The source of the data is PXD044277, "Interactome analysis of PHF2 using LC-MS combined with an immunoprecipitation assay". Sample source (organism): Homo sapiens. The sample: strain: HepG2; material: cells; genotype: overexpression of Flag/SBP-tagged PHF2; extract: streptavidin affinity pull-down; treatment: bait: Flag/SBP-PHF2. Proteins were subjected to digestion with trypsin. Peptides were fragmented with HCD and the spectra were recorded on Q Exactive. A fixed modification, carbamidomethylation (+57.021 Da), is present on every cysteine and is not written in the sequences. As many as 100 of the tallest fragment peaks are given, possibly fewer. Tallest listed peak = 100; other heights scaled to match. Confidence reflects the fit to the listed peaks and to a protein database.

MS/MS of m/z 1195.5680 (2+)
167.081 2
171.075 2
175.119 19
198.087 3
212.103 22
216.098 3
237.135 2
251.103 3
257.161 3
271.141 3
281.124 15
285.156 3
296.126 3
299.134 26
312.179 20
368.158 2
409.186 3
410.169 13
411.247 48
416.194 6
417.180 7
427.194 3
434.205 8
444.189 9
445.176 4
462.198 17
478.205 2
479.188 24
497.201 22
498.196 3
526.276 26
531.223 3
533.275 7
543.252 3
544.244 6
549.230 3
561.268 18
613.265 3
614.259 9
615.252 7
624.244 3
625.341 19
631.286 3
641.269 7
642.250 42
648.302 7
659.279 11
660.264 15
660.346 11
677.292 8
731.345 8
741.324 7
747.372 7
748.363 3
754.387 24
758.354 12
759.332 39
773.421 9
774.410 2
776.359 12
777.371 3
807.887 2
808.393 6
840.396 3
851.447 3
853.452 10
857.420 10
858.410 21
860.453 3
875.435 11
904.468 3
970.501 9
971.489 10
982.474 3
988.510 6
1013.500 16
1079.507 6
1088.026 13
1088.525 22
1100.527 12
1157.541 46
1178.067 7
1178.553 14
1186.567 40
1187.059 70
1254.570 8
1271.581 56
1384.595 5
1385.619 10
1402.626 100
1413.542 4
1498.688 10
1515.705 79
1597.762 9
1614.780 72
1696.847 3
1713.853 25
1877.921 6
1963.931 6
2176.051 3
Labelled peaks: y1 (175.119); b2-H2O (198.087); internal PN (212.103); b2 (216.098); internal VH (237.135); internal SY (251.103); internal SPN-H2O (281.124); a3 (285.156); b3-NH3 (296.126); internal SPN (299.134); y2 (312.179); b4-H2O (409.186); b4-NH3 (410.169); y3 (411.247); internal IMNG (416.194); b4 (427.194); internal PNSY (462.198); b5-NH3 (497.201); y4 (526.276); internal PNSYV (561.268); y5 (625.341); b6-H2O (659.279); b6-NH3 (660.264); b6 (677.292); a7 (748.363); y6 (754.387); y13++ (758.354); b7-NH3 (759.332); b7 (776.359); y14++ (807.887); y7 (853.452); y15++ (857.420); b8-NH3 (858.410); b8 (875.435); b9-H2O (970.501); b9-NH3 (971.489); y17++ (982.474); b9 (988.510); y8 (1013.500); y19-NH3++ (1079.507); y19++ (1088.026); y19++ iso1 (1088.525); y9 (1100.527); y10 (1157.541); parent-H2O++ (1186.567); parent-NH3++ (1187.059); y11-NH3 (1254.570); y11 (1271.581); y12-H2O (1384.595); y12-NH3 (1385.619); y12 (1402.626); y13-NH3 (1498.688); y13 (1515.705); y14-NH3 (1597.762); y14 (1614.780); y15 (1713.853); y17 (1963.931)
Putative peptide: QSPNSYVVIMNGSCVEVDVHR, 0.99
Modifications: only the fixed ones | Chemical formula: C100H160N30O34S2 | Backbone bonds with an ion: 17 of 20 | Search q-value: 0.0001 | Source protein: Acetyl-CoA carboxylase 1 (ACACA, Q13085) | Position in protein: 688-708 | Protein's organism: Homo sapiens | Neutral mass: 2389.121 Da | Order not shown by the fragments: Q1-S2, P3-N4, S5-Y6